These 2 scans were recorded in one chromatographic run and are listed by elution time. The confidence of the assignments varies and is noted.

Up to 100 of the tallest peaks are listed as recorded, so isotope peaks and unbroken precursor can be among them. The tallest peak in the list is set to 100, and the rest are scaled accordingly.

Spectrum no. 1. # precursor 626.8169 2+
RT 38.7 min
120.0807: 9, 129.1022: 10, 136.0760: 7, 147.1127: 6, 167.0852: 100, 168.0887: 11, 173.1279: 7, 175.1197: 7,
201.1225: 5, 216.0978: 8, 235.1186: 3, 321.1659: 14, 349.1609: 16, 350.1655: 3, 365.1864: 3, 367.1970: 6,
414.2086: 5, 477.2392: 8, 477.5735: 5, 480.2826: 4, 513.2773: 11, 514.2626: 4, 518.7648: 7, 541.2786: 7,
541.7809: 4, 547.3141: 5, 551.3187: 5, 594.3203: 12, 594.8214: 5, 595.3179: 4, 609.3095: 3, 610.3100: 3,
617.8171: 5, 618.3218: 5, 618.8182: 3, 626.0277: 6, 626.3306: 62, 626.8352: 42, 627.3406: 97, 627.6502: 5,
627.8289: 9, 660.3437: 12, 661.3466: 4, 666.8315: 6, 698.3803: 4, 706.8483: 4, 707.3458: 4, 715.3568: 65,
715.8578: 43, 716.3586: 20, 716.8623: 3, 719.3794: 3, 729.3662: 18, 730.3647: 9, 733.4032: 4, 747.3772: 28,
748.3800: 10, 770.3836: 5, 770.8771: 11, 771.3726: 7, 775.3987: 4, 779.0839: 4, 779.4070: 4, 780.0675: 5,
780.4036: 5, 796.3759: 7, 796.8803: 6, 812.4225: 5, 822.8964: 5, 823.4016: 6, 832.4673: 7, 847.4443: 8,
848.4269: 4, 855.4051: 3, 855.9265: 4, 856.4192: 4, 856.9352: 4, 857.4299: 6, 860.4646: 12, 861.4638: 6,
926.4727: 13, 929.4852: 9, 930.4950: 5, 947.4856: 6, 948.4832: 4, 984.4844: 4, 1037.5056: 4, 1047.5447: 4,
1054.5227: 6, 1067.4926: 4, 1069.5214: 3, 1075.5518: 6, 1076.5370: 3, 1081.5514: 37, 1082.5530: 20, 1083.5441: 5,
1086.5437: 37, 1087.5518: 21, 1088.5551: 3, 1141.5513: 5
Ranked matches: unidentified

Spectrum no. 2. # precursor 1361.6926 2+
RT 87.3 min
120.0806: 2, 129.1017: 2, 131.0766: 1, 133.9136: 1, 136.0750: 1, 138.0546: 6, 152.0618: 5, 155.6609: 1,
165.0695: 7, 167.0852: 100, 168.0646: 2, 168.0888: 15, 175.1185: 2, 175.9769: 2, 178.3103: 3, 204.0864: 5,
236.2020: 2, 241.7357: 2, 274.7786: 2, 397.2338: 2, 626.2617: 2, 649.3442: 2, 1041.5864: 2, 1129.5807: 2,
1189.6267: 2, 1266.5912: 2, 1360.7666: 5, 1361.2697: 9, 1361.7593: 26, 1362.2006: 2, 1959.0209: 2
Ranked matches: unknown

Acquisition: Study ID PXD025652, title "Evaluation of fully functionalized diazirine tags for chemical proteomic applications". Sample source (organism): Homo sapiens. Proteins were subjected to digestion with trypsin. Data were collected with HCD fragmentation on Orbitrap Fusion Lumos.